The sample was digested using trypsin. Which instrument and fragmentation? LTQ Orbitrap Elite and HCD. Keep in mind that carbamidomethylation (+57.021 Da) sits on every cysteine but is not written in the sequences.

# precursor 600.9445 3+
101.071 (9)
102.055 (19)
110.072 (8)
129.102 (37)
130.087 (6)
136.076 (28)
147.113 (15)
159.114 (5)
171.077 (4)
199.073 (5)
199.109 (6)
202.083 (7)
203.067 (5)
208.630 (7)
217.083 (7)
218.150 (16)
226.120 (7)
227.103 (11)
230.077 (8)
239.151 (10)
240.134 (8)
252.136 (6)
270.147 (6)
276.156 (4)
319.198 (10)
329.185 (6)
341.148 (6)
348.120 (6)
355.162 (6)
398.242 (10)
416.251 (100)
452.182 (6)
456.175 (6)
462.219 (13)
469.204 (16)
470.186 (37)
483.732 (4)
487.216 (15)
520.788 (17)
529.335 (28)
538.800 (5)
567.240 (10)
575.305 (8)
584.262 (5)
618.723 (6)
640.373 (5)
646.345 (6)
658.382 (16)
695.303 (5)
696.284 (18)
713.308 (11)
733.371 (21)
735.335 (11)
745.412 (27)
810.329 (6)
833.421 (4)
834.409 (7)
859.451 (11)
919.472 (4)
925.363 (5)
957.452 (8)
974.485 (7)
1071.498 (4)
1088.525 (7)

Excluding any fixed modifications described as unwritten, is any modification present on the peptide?
No reportable modification.

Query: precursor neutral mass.
In daltons, 1799.812, from (m/z − 1.00728) × 3.

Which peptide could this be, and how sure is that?
QKDDPENDNSELPTAK (confidence 0.99)

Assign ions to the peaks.
a1 101.07, E immonium 102.06, y1-H2O 129.10, y1-NH3 130.09, y1 147.11, internal-SE-H2O 199.07, internal-PT 199.11, internal-NS 202.08, y4 2+ 208.63, internal-SE 217.08, y2 218.15, internal-PE 227.10, internal-ND 230.08, b2-H2O 239.15, b2-NH3 240.13, internal-PTA-H2O 252.14, internal-PTA 270.15, y3 319.20, internal-PEN 341.15, b3-NH3 355.16, y4-H2O 398.24, y4 416.25, internal-DPEN 456.18, b4-H2O 469.20, b4-NH3 470.19, b4 487.22, y5 529.34, b5-NH3 567.24, b5 584.26, y6-H2O 640.37, y6 658.38, b6-H2O 695.30, b6-NH3 696.28, b6 713.31, y7 745.41, b7-NH3 810.33, y8 859.45, b8-NH3 925.36, y9-NH3 957.45, y9 974.49, y10-NH3 1071.50, y10 1088.53

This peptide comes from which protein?
Ubiquitin carboxyl-terminal hydrolase 7 (USP7, Q93009), residues 769 to 784.

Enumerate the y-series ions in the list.
y1, y2, y3, y4, y5, y6, y7, y8, y9 and y10.

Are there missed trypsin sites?
1 (after K2).

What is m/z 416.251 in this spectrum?
m/z: 416.251 | Ion: y4 | Description: the last 4 residues (PTAK), charge 1+